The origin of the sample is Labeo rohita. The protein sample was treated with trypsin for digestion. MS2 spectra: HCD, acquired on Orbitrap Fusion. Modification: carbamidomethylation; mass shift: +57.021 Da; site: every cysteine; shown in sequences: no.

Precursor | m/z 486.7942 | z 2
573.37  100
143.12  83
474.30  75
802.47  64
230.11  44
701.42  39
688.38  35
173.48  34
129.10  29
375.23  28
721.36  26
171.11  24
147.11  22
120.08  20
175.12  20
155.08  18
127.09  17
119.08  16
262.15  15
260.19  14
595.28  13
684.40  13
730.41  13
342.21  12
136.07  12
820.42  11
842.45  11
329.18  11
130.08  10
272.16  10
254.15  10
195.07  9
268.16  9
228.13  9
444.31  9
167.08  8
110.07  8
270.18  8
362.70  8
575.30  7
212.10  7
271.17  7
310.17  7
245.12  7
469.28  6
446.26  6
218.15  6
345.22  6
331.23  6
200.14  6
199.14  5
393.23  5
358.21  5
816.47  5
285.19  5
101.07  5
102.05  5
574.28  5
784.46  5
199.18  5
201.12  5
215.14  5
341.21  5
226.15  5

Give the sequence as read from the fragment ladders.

Precursor (2+) at m/z 486.7942: neutral mass 971.574 Da.

The y series goes from the C-terminus, and its starting value is water plus a proton (19.018):
y1 175.12: +156.10 = R
y2 262.15: +87.03 = S
y3 375.23: +113.08 = L/I
y4 474.30: +99.07 = V
y5 573.37: +99.07 = V
y6 701.42: +128.05 = Q
y7 802.47: +101.05 = T
Taking the last y ion from MH+ leaves 170.11 = possibly A + V, or G + L/I (order not shown)

b ions, from the N-terminus, starting at a proton (1.007):
b2 171.11: +170.10 = possibly A + V, or G + L/I (order not shown)
b3 272.16: +101.05 = T

From these steps alone: [gap 170.10]TQVVLSR. I and L are not distinguished.

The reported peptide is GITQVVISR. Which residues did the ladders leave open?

GI weighs 170.106, for the gap of 170.10.
Peptide mass: 971.576 Da (calculated).

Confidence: 99%
Assigned peaks:
imm(Q)	101.07
a2	143.12
b2	171.11
y1	175.12
int. VV	199.14
int. QV-CO	200.14
int. IS	201.12
int. TQ-H2O	212.10
int. IT	215.14
int. QV	228.13
int. TQ	230.11
y2-NH3	245.12
b3-H2O	254.15
y2	262.15
b3	272.16
int. TQV	329.18
y6-H2O++	342.21
y3-NH3	358.21
y3	375.23
y7-NH3++	393.23
y4	474.30
y5	573.37
y6-NH3	684.40
y6	701.42
y7-H2O	784.46
y7	802.47